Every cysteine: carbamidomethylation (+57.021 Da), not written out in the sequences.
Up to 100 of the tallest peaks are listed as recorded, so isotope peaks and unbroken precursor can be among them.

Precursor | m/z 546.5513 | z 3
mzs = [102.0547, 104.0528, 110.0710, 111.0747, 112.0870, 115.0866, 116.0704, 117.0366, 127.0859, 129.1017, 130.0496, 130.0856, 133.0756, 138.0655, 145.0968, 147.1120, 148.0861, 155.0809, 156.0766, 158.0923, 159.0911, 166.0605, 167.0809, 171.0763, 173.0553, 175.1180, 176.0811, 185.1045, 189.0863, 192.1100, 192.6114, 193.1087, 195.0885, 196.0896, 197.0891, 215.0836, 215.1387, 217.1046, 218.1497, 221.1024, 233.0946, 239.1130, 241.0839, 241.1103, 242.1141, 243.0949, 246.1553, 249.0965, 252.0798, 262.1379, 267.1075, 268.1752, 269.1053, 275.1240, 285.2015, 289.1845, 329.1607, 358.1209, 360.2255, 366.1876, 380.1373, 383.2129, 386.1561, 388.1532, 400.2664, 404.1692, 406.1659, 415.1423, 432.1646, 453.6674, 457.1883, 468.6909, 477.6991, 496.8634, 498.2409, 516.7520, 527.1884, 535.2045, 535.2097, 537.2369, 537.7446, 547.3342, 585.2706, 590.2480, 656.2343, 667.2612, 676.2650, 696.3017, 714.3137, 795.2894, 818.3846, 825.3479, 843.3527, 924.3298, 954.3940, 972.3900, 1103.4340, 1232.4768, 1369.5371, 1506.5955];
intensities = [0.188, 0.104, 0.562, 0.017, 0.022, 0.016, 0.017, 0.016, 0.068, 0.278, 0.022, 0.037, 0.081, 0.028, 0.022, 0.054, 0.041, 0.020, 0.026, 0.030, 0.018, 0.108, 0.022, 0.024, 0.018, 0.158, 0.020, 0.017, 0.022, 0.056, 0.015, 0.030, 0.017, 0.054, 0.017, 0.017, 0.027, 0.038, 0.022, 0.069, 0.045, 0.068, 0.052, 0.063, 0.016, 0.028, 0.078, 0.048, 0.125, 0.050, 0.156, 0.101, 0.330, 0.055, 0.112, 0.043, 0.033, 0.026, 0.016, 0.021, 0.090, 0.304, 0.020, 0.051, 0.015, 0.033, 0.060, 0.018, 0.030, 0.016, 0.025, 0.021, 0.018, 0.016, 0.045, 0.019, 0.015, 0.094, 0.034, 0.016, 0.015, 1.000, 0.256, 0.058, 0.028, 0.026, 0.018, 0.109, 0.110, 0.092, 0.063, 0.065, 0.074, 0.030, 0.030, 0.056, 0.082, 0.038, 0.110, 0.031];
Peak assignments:
  175.1180 y(1)
  246.1553 y(2)
  383.2129 y(3)
  192.1100 y(3)^2
  498.2409 y(4)
  585.2706 y(5)
  714.3137 y(6)
  843.3527 y(7)
  972.3900 y(8)
  1103.4340 y(9)
  1232.4768 y(10)
  1369.5371 y(11)
  1506.5955 y(12)
  269.1053 b(2)
  406.1659 b(3)
  535.2097 b(4)
  795.2894 b(6)
  924.3298 b(7)
  527.1884 b(8)^2
  158.0923 y(1)-NH3
  366.1876 y(3)-NH3
  696.3017 y(6)-H2O
  825.3479 y(7)-H2O
  954.3940 y(8)-H2O
  477.6991 y(8)-H2O^2
  676.2650 y(11)-H2O^2
  388.1532 b(3)-H2O
  453.6674 b(7)-H2O^2
  241.1103 a(2)
  239.1130 int HE-CO
  249.0965 int HE-H2O
  267.1075 int HE
  275.1240 int HH
  535.2045 int HHEM
  102.0547 Imm-E
  104.0528 Imm-M
  110.0710 Imm-H
  112.0870 Imm-R-NH3
  111.0747 Imm-H iso1
  192.6114 y(3)^2 iso1
  242.1141 a(2) iso1
Top hit: MHHEMEEESDHAR 99%
Modified residues: none; Formula: C64H96N22O25S2; Calculated mass: 1636.6358 Da; Precursor mass error: -2.3 ppm; Matched intensity: 52%; Cleavages seen: 12 of 12; Order not shown by the fragments: none

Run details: Proteolytic enzyme: trypsin. The experiment used Q Exactive as its mass spectrometer. Processing: isotope clusters collapsed and converted to charge 1; other peaks left as measured.